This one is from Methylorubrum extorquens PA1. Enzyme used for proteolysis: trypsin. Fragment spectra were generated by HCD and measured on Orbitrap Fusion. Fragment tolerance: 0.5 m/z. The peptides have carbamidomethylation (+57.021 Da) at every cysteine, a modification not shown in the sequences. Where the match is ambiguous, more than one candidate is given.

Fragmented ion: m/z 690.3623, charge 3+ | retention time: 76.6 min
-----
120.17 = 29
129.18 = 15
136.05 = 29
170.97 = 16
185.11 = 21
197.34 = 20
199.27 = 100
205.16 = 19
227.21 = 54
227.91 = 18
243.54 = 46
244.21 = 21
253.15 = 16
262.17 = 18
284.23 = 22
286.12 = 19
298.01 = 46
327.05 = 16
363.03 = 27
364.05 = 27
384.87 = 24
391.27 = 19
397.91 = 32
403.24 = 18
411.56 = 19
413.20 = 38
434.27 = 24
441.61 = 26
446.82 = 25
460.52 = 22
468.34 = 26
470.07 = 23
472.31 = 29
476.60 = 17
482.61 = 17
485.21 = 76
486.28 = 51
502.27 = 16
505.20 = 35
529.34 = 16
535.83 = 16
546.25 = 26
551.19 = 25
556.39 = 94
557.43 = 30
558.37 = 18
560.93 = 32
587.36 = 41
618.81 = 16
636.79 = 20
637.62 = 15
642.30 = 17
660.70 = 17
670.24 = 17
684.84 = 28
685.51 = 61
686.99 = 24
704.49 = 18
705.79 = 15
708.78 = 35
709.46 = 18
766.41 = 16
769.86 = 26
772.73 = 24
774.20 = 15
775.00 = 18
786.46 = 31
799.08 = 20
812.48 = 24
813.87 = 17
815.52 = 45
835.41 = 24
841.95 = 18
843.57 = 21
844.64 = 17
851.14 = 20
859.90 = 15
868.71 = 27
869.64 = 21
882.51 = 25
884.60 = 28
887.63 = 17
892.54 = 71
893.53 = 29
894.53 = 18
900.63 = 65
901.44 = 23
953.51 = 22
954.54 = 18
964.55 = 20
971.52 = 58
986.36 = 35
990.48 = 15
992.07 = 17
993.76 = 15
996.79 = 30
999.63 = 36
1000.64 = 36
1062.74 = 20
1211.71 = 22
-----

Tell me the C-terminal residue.
R, arginine.

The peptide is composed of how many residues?
A total of 21 residues.

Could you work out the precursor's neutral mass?
Applying (m/z − 1.00728) × 3 yields 2068.065 Da.

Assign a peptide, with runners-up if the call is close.
LIALGDADVMVAGGTEAPVNR, probability 99%

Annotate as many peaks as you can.
199.27 -> a2, 556.39 -> y5, 485.21 -> y4, 900.63 -> y9, 685.51 -> y6, 971.52 -> y10, 227.21 -> b2, 243.54 -> y4²⁺, 298.01 -> b3, 999.63 -> b10, 708.78 -> y14²⁺, 786.46 -> y7, 557.43 -> y5 13C, 868.71 -> b9, 468.34 -> b5, 901.44 -> y9 13C, 843.57 -> y8, 535.83 -> y11²⁺